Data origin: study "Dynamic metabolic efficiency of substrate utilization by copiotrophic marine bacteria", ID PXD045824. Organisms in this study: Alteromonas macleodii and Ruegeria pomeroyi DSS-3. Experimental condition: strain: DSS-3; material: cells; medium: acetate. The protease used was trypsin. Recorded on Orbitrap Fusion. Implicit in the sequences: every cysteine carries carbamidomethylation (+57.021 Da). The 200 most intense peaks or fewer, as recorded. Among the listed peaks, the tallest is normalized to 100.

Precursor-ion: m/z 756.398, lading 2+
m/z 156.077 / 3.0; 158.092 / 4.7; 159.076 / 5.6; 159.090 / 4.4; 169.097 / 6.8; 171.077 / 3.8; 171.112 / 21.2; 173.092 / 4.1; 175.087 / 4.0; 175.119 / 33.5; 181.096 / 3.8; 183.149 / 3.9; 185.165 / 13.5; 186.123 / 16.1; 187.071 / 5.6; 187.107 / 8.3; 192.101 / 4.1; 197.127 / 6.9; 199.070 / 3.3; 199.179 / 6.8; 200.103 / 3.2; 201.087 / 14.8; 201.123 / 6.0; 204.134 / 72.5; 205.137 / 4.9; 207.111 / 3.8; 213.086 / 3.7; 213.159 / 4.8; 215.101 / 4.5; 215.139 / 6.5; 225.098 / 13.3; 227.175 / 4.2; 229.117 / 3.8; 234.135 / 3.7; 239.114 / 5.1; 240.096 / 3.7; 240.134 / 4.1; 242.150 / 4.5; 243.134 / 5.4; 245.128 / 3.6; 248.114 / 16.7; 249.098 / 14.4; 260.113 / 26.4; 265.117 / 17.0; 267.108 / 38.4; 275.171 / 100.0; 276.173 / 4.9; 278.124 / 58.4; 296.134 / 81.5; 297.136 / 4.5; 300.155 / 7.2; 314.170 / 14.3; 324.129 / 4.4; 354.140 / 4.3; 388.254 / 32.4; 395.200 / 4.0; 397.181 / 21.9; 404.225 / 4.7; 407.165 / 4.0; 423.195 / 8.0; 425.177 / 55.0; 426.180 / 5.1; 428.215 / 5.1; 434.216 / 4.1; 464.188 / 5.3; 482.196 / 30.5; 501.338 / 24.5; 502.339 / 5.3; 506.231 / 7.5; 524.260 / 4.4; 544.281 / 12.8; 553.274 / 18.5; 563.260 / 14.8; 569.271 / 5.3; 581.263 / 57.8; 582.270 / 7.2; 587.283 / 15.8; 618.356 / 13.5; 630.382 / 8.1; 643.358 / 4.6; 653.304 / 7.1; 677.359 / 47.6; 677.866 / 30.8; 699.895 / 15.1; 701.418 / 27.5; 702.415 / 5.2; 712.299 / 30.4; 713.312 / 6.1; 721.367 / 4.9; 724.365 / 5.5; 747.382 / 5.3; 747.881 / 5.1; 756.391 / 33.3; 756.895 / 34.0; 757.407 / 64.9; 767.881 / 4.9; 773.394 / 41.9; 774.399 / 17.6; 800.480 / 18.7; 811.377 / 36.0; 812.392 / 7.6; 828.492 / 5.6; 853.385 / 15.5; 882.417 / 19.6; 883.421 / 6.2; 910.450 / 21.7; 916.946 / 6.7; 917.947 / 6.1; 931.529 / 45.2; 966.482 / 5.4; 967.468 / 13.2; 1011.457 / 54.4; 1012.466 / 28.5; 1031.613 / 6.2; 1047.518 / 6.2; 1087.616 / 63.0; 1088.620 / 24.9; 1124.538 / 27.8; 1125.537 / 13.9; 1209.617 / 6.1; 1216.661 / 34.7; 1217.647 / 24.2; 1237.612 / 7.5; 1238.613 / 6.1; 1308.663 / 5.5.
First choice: ASHEGVMVAELIAGK [99%]
PTMs: none
Elemental formula: C65H110N18O21S
Calculated mass: 1510.7814 Da
Matched intensity: 69%
Bonds covered: 12 of 14
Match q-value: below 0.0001
Protein: Dihydrolipoyl dehydrogenase (SPO2222, Q5LRA7)
Organism: Ruegeria pomeroyi
Neutral mass: 1510.781 Da
Fragment annotation: [(275.17, "y3+"), (296.13, "b3+"), (204.13, "y2+"), (1087.62, "y11+"), (278.12, "b3-H2O+"), (581.26, "b6+"), (425.18, "b4+"), (1011.46, "b10+"), (677.36, "y13++"), (931.53, "y9+"), (267.11, "internal HE"), (811.38, "b8+"), (1216.66, "y12+"), (388.25, "y4+"), (677.87, "y13++ isotope"), (482.20, "b5+"), (712.30, "b7+"), (1012.47, "b10+ isotope"), (1124.54, "b11+"), (701.42, "y7+"), (1088.62, "y11+ isotope"), (501.34, "y5+"), (397.18, "b8-H2O++"), (171.11, "internal VA"), (882.42, "b9+"), (800.48, "y8+"), (553.27, "a6+"), (186.12, "y2-H2O+"), (201.09, "internal AE"), (563.26, "b6-H2O+"), (249.10, "internal HE-H2O"), (314.17, "internal AEL"), (1125.54, "b11+ isotope"), (225.10, "internal SH"), (187.11, "y2-NH3+"), (630.38, "y6+"), (423.20, "internal HEGV"), (1237.61, "b12+"), (506.23, "b10++"), (582.27, "b6+ isotope"), (300.16, "internal VAE"), (199.18, "internal LI-CO"), (215.14, "internal EL-CO"), (883.42, "b9+ isotope"), (1238.61, "b12+ isotope"), (159.08, "b2+"), (187.07, "internal EG"), (1308.66, "b13+"), (243.13, "internal EL"), (502.34, "y5+ isotope"), (747.38, "precursor-H2O++"), (464.19, "b5-H2O+"), (702.42, "y7+ isotope"), (747.88, "precursor-H2O++ isotope"), (426.18, "b4+ isotope"), (239.11, "internal HE-CO"), (205.14, "y2+ isotope"), (276.17, "y3+ isotope"), (297.14, "b3+ isotope"), (242.15, "internal IAG"), (324.13, "internal HEG"), (354.14, "internal SHE"), (227.18, "internal LI"), (173.09, "internal AE-CO"), (407.17, "b4-H2O+")]